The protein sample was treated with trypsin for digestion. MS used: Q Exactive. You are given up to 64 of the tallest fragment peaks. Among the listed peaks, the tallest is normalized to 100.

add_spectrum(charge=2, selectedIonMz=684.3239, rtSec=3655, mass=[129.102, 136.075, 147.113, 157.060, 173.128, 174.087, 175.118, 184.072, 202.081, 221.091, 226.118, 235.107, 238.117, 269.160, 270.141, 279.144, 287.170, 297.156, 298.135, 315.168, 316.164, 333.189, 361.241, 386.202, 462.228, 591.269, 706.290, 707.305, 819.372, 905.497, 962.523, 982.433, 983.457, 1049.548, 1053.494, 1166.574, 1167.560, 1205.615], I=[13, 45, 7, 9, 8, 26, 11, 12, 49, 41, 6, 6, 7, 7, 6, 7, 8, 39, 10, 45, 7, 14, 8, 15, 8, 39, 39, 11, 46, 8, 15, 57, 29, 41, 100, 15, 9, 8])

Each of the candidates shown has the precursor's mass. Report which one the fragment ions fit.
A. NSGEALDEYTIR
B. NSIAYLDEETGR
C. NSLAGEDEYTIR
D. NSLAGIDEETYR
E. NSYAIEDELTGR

B (NSIAYLDEETGR). The matched b and y ions number 3 for A, 12 for B, 7 for C, 7 for D and 5 for E.

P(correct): 99%
Fragment annotation:
ion	m/z
y1	175.118
y3	333.189
y4	462.228
y5	591.269
y6	706.290
y7	819.372
y8	982.433
y9	1053.494
y10	1166.574
b2	202.081
b3	315.168
b4	386.202
y3-NH3	316.164
b2-H2O	184.072
b3-H2O	297.156
b3-NH3	298.135
a2	174.087
a3	287.170
int. AY	235.107
imm. Y	136.075